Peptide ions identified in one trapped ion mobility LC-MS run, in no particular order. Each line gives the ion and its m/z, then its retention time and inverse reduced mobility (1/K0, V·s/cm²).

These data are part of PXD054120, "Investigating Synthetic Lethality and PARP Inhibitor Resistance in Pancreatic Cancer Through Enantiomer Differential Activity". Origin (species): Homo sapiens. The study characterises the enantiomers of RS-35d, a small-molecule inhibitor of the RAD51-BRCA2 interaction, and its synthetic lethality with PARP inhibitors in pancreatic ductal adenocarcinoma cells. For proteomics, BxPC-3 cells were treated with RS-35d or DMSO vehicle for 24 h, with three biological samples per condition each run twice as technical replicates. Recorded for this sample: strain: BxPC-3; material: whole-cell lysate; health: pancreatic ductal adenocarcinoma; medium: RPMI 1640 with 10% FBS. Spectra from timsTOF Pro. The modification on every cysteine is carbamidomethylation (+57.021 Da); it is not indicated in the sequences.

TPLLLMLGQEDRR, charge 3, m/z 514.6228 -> 1/K0 0.830, RT 39.5 min
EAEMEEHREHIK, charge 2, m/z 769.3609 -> 1/K0 0.990, RT 7.7 min
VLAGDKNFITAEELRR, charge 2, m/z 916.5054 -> 1/K0 1.154, RT 28.5 min
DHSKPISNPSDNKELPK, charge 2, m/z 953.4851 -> 1/K0 1.115, RT 15.2 min
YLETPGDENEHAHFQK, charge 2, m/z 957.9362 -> 1/K0 1.110, RT 19.5 min
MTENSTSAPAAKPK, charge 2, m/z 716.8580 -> 1/K0 1.029, RT 12.0 min
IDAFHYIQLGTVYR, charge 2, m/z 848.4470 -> 1/K0 1.110, RT 42.9 min
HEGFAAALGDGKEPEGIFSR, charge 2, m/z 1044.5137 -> 1/K0 1.197, RT 34.5 min
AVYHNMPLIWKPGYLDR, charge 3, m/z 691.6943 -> 1/K0 0.954, RT 37.3 min
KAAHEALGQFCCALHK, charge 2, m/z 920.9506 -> 1/K0 1.126, RT 21.0 min
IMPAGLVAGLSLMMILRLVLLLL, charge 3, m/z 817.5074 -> 1/K0 1.122, RT 59.1 min
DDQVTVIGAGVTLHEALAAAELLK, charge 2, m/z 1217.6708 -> 1/K0 1.411, RT 52.5 min
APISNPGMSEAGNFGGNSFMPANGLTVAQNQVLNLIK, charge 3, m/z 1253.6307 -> 1/K0 1.205, RT 58.2 min
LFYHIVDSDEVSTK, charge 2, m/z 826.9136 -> 1/K0 1.080, RT 31.6 min
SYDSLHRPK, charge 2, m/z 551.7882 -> 1/K0 0.892, RT 11.9 min
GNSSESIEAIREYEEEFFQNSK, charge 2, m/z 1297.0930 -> 1/K0 1.276, RT 46.6 min
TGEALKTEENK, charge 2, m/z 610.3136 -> 1/K0 0.947, RT 11.1 min
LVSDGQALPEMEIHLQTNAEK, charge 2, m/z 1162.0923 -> 1/K0 1.250, RT 37.3 min
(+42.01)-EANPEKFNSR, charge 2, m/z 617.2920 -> 1/K0 0.915, RT 15.2 min
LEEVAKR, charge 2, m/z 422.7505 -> 1/K0 0.778, RT 7.8 min
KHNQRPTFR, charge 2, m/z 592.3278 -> 1/K0 0.886, RT 6.9 min
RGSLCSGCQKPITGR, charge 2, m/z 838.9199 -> 1/K0 1.040, RT 13.0 min
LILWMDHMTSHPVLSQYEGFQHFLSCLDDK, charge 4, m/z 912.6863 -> 1/K0 1.135, RT 53.4 min
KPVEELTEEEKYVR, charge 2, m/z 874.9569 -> 1/K0 1.133, RT 24.1 min
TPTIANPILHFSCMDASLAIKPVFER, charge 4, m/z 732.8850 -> 1/K0 1.027, RT 50.3 min
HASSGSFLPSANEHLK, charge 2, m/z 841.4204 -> 1/K0 1.095, RT 21.8 min
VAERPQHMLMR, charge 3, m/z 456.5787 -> 1/K0 0.785, RT 16.3 min